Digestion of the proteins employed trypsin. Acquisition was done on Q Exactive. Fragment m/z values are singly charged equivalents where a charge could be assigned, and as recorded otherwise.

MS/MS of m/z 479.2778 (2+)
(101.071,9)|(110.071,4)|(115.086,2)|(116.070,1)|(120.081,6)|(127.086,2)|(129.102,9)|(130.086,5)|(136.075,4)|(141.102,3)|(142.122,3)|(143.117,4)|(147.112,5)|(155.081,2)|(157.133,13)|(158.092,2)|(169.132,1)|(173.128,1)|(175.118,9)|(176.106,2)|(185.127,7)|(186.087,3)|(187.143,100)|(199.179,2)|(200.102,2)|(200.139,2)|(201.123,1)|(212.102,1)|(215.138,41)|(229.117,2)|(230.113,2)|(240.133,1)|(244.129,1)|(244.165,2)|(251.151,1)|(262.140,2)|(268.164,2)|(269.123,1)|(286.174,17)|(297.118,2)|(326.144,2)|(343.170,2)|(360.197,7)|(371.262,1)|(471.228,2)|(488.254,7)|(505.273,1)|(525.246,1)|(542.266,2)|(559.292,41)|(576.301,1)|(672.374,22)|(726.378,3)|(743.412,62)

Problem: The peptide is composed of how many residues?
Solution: A total of 9 residues.

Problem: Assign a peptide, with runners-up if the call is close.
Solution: TLAIAQGQR, probability 99%

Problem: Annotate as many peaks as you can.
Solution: 101.071 [imm. Q], 157.133 [internal-LA-CO], 158.092 [y1-NH3], 175.118 [y1], 185.127 [internal-LA], 186.087 [internal-QG], 187.143 [a2], 200.102 [internal-AQ], 215.138 [b2], 268.164 [b3-H2O], 286.174 [b3], 343.170 [y3-NH3], 360.197 [y3], 471.228 [y4-NH3], 488.254 [y4], 542.266 [y5-NH3], 559.292 [y5], 672.374 [y6], 726.378 [y7-NH3], 743.412 [y7]